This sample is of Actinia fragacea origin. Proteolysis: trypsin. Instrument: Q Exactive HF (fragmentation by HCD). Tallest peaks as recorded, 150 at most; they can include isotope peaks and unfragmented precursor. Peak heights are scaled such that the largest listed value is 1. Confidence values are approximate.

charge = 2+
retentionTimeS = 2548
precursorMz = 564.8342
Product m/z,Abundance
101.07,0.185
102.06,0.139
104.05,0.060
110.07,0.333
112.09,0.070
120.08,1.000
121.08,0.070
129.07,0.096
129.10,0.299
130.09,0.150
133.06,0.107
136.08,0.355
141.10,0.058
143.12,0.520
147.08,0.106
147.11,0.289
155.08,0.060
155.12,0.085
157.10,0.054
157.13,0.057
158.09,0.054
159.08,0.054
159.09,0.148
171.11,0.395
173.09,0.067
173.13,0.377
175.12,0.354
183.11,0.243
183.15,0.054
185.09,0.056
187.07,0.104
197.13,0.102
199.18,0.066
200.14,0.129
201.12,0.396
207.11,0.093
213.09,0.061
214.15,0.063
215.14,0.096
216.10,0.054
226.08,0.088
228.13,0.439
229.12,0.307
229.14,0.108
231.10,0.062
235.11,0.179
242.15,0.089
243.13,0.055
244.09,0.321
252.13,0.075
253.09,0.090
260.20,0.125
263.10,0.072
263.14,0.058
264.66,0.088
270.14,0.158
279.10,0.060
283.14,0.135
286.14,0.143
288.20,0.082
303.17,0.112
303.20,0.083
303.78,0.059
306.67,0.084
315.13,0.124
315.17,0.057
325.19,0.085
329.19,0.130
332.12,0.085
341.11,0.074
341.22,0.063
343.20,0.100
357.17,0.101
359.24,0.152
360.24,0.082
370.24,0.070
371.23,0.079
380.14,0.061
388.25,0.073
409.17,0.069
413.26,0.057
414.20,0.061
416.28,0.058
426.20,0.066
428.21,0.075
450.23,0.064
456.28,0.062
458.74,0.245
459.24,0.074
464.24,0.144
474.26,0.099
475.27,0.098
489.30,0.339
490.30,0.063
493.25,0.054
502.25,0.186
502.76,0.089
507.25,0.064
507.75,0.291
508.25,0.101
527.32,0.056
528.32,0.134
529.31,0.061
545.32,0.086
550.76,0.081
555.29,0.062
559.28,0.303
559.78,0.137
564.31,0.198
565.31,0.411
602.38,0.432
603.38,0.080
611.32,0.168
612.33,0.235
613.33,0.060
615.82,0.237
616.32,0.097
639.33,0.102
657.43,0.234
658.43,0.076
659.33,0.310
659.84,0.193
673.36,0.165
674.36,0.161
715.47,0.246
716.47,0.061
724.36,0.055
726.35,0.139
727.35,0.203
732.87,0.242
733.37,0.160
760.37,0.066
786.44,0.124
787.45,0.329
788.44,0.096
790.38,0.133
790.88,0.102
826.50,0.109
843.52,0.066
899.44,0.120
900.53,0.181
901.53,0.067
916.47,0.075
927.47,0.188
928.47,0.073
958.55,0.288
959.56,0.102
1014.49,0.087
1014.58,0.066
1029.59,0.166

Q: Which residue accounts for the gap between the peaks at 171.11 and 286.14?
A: It works out to 115.03, which fits aspartate (D) (residue mass 115.03).

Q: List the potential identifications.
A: VADQILTQLK - almost certain

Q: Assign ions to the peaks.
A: Imm-Q (101.07) | y1-H2O (129.10) | y1-NH3 (130.09) | a2 (143.12) | y1 (147.11) | b2 (171.11) | y2 (260.20) | b3 (286.14) | y3-H2O (370.24) | y3-NH3 (371.23) | y3 (388.25) | y7-H2O++ (413.26) | b4 (414.20) | y4 (489.30) | y4 iso1 (490.30) | y5 (602.38) | y5 iso1 (603.38) | y6 (715.47) | y6 iso1 (716.47) | y7-NH3 (826.50) | y7 (843.52) | y8 (958.55) | y8 iso1 (959.56) | y9 (1029.59)

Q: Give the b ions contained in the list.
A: b2, b3 and b4.

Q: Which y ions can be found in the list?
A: y1, y2, y3, y4, y5, y6, y7, y8 and y9.

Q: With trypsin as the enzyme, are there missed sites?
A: None present.